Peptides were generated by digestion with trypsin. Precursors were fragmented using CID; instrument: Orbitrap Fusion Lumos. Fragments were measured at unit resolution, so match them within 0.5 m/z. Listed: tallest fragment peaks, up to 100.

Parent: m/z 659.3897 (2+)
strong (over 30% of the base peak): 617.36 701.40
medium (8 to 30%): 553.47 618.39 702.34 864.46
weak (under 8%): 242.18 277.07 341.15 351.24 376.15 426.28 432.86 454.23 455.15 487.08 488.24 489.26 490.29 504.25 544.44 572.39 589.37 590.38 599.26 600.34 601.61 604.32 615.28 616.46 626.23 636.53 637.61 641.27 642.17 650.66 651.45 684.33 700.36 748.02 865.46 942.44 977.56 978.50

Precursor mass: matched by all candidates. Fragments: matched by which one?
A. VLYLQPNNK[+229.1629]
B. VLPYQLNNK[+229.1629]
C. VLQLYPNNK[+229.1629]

Choose C, VLQLYPNNK[+229.1629]. b and y ions matched: 9 for A, 6 for B and 14 for C.

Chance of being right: 0.99
Labelled peaks: y4 at 701.40; b5 at 617.36; y5 at 864.46; y4 isotope at 702.34; y7++ at 553.47; b5 isotope at 618.39; b3 at 341.15; y6 at 977.56; b4 at 454.23; y1 at 376.15; a5 at 589.37; b5-NH3 at 600.34; y6++ at 489.26; y5 isotope at 865.46; y4++ at 351.24; y5++ at 432.86; y6 isotope at 978.50; y3 at 604.32; b4 isotope at 455.15; b8 at 942.44